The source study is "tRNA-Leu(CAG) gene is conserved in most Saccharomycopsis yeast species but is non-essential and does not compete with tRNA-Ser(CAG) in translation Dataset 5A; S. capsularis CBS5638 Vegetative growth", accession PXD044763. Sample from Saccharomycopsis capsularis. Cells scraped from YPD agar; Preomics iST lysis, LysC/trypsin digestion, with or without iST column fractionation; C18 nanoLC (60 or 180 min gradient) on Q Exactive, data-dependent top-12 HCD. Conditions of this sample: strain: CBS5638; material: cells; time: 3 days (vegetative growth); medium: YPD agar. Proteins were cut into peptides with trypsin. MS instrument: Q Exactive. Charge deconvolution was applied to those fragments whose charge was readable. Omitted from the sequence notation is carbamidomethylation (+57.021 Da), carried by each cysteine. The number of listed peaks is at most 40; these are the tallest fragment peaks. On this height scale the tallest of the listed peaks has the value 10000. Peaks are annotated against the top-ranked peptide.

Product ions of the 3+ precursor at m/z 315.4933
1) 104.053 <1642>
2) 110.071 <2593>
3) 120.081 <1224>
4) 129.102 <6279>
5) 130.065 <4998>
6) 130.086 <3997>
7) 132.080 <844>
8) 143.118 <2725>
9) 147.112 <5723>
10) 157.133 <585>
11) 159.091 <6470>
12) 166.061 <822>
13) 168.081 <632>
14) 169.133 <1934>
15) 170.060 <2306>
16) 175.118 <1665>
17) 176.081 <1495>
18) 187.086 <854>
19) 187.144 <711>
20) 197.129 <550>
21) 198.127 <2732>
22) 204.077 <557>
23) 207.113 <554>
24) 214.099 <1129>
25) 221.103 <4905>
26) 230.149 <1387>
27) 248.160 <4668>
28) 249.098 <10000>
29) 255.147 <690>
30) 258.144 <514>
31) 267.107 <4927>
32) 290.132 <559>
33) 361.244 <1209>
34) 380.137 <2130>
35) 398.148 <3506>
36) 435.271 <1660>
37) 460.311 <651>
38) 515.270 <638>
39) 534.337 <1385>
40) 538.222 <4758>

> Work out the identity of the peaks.
imm. M = 104.053; imm. H = 110.071; y1-18 = 129.102; y1-17 = 130.086; y1 = 147.112; imm. W = 159.091; y2-18 = 230.149; y2 = 248.160; b2-18 = 249.098; b2 = 267.107; y3 = 361.244; b3-18 = 380.137; b3 = 398.148

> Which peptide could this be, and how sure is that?
1) EHMWLTK (98%)

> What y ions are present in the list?
y1, y2 and y3.